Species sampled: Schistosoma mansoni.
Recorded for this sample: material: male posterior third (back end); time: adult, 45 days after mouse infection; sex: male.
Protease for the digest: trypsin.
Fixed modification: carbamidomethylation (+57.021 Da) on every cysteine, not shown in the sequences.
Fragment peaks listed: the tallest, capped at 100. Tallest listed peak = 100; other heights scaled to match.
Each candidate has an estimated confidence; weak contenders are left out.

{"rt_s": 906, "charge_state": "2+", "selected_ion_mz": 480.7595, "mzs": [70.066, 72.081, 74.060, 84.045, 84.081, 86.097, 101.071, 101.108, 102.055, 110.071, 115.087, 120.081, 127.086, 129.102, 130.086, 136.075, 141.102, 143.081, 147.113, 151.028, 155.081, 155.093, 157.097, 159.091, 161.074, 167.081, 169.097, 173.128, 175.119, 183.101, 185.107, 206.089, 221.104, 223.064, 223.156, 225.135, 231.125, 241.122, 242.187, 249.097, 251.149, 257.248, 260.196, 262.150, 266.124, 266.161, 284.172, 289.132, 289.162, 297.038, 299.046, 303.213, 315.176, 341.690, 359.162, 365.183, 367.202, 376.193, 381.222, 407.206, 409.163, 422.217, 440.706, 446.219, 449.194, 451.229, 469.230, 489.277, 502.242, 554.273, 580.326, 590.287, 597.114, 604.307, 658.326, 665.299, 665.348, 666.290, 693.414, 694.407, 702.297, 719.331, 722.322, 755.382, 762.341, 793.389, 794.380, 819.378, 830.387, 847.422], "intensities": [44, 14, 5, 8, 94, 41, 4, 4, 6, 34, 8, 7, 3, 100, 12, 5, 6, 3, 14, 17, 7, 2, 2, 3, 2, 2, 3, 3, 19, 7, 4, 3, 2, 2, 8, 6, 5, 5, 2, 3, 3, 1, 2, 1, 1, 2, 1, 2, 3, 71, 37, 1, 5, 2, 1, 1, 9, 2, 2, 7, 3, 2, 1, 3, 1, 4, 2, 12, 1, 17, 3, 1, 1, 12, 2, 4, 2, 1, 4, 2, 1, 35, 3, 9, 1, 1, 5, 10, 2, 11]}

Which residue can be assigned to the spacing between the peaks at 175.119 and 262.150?
Observed 87.031, residue mass 87.032, matched to serine (S).

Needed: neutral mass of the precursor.
959.504 Da, from (m/z − 1.00728) × 2.

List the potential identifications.
LKDDLNSR
Probability: 99%
Runners-up: nothing close

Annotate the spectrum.
  175.119 y(1)
  262.150 y(2)
  376.193 y(3)
  489.277 y(4)
  604.307 y(5)
  719.331 y(6)
  847.422 y(7)
  242.187 b(2)
  702.297 y(6)-NH3
  84.081 K-NH3 immonium
  86.097 L/I immonium
  101.108 K immonium

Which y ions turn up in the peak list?
y1, y2, y3, y4, y5, y6 and y7.

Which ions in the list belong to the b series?
b2.